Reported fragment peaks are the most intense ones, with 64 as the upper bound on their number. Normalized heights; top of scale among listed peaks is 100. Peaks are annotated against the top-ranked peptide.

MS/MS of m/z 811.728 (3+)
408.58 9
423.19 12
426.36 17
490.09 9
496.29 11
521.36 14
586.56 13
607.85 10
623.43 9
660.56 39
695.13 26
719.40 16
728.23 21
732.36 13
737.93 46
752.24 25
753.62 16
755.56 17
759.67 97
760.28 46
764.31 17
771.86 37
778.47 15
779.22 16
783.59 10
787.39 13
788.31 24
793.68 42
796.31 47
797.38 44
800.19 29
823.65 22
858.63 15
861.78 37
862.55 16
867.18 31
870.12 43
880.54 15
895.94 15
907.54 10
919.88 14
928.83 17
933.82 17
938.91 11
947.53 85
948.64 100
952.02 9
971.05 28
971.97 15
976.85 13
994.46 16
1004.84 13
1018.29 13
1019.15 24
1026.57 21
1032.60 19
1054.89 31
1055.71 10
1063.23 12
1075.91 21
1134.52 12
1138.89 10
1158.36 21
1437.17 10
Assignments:
737.93 → y15(2+)
870.12 → y17(2+)
919.88 → y18(2+)
1004.84 → y20(2+)
1054.89 → y21(2+)
1138.89 → y23(2+)
759.67 → y23(3+)
426.36 → b5
858.63 → b9
771.86 → b16(2+)
787.39 → y8-H2O
521.36 → b6-H2O
788.31 → y16(2+) or y8-NH3
Candidates, best first:
1) VGPATLGVYTSGDDAHSTNVN(+0.98)ASAK	about even, 40%
2) VGPATLGVYTSGDDAHSTN(+0.98)VNASAK	less likely, 30%
The doubt is over which residue is modified.

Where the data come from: Organisms in this study: Bathymodiolus thermophilus and Bathymodiolus azoricus. The enzyme used for digestion was trypsin. Fragment m/z values are accurate only to about 0.5.